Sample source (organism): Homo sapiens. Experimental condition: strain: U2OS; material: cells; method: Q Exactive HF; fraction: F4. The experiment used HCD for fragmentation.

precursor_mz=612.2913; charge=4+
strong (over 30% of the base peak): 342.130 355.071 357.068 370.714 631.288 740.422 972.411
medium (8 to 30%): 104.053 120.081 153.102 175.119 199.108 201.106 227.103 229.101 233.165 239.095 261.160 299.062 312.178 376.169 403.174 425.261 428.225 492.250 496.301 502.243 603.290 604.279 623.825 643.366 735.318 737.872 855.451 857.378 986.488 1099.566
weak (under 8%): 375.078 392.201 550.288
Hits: {"MRDVEPEDPMFLMDPFAIHR": "99%"}
Modifications: none; Elemental formula: C108H164N28O31S3; Share of listed intensity explained: 82%; Protein: Myeloid leukemia factor 2 (MLF2, Q15773); Residues: 5-24; Organism: Homo sapiens; Neutral mass: 2445.136 Da
Peak identities:
- y1+, 175.12
- y2+, 312.18
- y3+, 425.26
- y4+, 496.30
- y5+, 643.37
- y6+, 740.42
- y6++, 370.71
- y7+, 855.45
- y7++, 428.23
- y8+, 986.49
- y9+, 1099.57
- y9++, 550.29
- y10++, 623.83
- y12++, 737.87
- y12+++, 492.25
- b3+, 403.17
- b4+, 502.24
- b5+, 631.29
- b7+, 857.38
- b8+, 972.41
- a5+, 603.29
- int(EP-CO), 199.11
- int(PM-CO), 201.11
- int(EP), 227.10
- int(PM), 229.10
- int(FL-CO), 233.17
- int(FL), 261.16
- int(PED), 342.13
- int(PMF), 376.17
- int(MFL), 392.20
- int(PMFLMD), 735.32
- imm. M, 104.05
- imm. F, 120.08